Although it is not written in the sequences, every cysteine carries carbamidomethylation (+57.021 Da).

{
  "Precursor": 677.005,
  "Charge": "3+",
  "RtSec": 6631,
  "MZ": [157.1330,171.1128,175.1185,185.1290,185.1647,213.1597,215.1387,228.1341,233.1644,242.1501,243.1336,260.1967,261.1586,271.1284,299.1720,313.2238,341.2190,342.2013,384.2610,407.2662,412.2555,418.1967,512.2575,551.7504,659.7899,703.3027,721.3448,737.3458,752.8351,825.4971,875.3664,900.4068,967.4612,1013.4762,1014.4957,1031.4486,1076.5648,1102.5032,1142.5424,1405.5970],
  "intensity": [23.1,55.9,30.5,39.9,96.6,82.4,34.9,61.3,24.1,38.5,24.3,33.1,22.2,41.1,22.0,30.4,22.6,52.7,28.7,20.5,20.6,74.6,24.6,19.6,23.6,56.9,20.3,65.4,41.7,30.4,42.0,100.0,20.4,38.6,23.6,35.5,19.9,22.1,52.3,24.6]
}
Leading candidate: GLGIAIVSTDAGVM[Oxidation]TDHEAR
ID confidence: 99%
Modifications: oxidation on M14; Molecular formula: C84H141N25O31S; Theoretical neutral mass: 2027.9946 Da; Intensity explained: 39%; Bond coverage: 12 of 19; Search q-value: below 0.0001; Precursor neutral mass: 2027.993 Da; Order not fixed by the main ion series: G1-L2, T9-D10, G12-V13, M14-D16, H17-A19
Interpreted peaks:
  175.1185 y1
  512.2575 y4
  875.3664 y7
  1031.4486 y9
  1102.5032 y10
  551.7504 y10^2
  659.7899 y12^2
  1405.5970 y13
  703.3027 y13^2
  752.8351 y14^2
  171.1128 b2
  228.1341 b3
  341.2190 b4
  412.2555 b5
  967.4612 y9-CH4SO
  313.2238 a4
  384.2610 a5
  242.1501 int GIA
Likely co-fragmented peptide: VLEIYGEFQEK/2 at m/z 677.85, with b2 213.1597, b3 342.2013, y6 737.3458, y7 900.4068, y9 1142.5424

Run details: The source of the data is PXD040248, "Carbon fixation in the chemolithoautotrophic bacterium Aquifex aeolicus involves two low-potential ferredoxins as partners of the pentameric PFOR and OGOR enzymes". organism=Aquifex aeolicus. The digestion used trypsin. The mass spectrometer used was Q Exactive, with HCD as the fragmentation method.